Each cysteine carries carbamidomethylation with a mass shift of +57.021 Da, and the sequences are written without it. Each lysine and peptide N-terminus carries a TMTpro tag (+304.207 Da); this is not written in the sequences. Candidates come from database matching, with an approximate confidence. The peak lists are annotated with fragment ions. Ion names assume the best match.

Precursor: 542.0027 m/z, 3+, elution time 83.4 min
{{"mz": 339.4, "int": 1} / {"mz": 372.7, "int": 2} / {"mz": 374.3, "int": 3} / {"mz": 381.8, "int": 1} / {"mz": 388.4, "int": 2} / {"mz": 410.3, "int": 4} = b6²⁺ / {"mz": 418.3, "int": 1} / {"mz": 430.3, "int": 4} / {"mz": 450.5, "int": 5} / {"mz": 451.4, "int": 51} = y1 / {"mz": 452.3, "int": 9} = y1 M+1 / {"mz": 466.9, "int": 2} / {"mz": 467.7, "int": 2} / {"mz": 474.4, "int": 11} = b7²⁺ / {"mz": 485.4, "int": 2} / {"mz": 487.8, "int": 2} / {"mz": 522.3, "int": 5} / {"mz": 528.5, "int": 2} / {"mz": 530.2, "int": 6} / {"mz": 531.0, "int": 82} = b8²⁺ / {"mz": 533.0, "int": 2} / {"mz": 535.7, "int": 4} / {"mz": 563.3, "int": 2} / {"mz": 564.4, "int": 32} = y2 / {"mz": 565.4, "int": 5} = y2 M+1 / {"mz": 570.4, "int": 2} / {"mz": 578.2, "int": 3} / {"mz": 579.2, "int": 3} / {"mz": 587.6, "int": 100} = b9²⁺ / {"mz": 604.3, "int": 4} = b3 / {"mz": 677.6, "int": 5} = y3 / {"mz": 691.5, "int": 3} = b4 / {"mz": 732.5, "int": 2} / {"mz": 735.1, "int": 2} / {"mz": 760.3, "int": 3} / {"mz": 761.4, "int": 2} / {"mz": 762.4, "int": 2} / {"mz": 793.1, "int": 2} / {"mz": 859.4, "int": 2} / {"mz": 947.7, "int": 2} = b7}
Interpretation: GELSAGQLLK
Confidence: near certain
PTMs: only the fixed ones
Molecular formula: C60[13C]14H128N14[15N]4O21
Calculated monoisotopic mass: 1622.9853 Da
Cleavages seen: 6 of 9
Source protein: Acetyl-coenzyme A thioesterase (Acot12, Q9DBK0)
Residues: 25-34
Species: Mus musculus
Precursor neutral mass: 1622.986 Da
Residues whose order the peaks leave open: G1-L3, A5-G6

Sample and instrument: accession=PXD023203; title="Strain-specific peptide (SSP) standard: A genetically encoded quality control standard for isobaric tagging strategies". Source organism: Mus musculus. Experimental condition: material: liver; mixed channels: liver from 8 mouse strains (129S1/SvImJ, A/J, C57BL/6J, CAST/EiJ, NOD/ShiLtJ, NZO/HlLtJ, PWK/PhJ, WSB/EiJ). Digest: trypsin. Peptides were fragmented with CID and the spectra were recorded on Orbitrap Eclipse. Fragment masses are of low resolution, good to about 0.5 m/z.